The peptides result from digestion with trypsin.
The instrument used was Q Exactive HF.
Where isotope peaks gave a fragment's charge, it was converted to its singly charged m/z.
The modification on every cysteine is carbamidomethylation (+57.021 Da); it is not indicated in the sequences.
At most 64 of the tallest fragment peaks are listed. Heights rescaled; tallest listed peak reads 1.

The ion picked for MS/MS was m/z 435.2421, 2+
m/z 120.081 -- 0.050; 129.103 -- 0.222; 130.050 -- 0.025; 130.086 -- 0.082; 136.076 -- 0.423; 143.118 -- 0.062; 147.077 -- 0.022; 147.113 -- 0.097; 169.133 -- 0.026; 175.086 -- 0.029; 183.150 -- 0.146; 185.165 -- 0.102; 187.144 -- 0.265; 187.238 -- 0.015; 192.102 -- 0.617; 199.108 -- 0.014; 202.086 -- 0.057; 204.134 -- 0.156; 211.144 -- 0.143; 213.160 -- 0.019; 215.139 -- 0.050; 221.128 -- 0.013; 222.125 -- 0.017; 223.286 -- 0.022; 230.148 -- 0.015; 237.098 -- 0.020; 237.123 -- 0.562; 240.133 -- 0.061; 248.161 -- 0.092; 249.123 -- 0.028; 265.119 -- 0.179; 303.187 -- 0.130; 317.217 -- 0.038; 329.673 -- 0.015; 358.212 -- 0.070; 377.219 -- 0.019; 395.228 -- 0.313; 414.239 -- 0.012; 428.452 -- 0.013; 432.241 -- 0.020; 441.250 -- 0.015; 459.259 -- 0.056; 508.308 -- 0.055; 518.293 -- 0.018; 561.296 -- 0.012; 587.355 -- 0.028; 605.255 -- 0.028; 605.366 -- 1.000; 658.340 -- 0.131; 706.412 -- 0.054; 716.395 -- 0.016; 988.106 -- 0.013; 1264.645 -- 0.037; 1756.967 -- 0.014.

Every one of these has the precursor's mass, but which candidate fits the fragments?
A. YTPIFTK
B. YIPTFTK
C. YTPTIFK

Selected: A, YTPIFTK. Ion matches (b and y): 8 for A, 4 for B and 6 for C.

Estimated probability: 99%
Peak annotations: 605.366 [y5]; 237.123 [a2]; 136.076 [Imm-Y]; 395.228 [y3]; 129.103 [y1-H2O]; 265.119 [b2]; 183.150 [internal PI-CO]; 211.144 [internal PI]; 303.187 [y5^2]; 147.113 [y1]; 248.161 [y2]; 130.086 [y1-NH3]; 358.212 [internal PIF]; 459.259 [internal TPIF]; 508.308 [y4]; 706.412 [y6]; 120.081 [Imm-F]; 249.123 [internal FT]; 587.355 [y5-H2O]; 377.219 [y3-H2O]; 230.148 [y2-H2O]; 199.108 [internal TP]; 221.128 [internal FT-CO]